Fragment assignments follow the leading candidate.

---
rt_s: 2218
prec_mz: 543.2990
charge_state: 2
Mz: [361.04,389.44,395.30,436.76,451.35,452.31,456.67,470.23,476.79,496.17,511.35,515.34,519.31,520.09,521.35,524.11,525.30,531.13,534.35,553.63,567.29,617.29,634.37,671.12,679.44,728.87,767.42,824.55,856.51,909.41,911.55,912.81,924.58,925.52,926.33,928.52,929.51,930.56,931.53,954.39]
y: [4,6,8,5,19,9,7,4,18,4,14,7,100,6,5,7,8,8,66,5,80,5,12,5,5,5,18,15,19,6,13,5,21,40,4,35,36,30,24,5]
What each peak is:
y(5): 519.31
b(2): 567.29
parent-H2O++: 534.35
b(4): 767.42
b(5): 824.55
b(6): 911.55
y(6): 634.37
b(1): 452.31
y(6)-NH3: 617.29
Interpretation: [TMTpro]-FDLSGSR 0.98
Mods: a TMTpro tag on the N-terminus | Precursor error: -0.3 ppm | Share of listed intensity explained: 46% | Bonds covered: 5 of 6 | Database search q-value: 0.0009 | Protein match: Kelch repeat and BTB domain-containing protein 11 (KBTBD11, O94819) | Precursor neutral mass: 1084.583 Da

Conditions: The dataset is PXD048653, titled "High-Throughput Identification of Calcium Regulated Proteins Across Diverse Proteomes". The biological material was derived from Homo sapiens. Experimental condition: strain: HEK293T; material: cell lysate, soluble fraction after heating; treatment: thermal gradient 42-62 °C (PISA); fraction: 3. The digest was prepared with trypsin. These are CID spectra acquired on Orbitrap Eclipse. Low-resolution MS/MS; allow 0.5 m/z on fragment masses.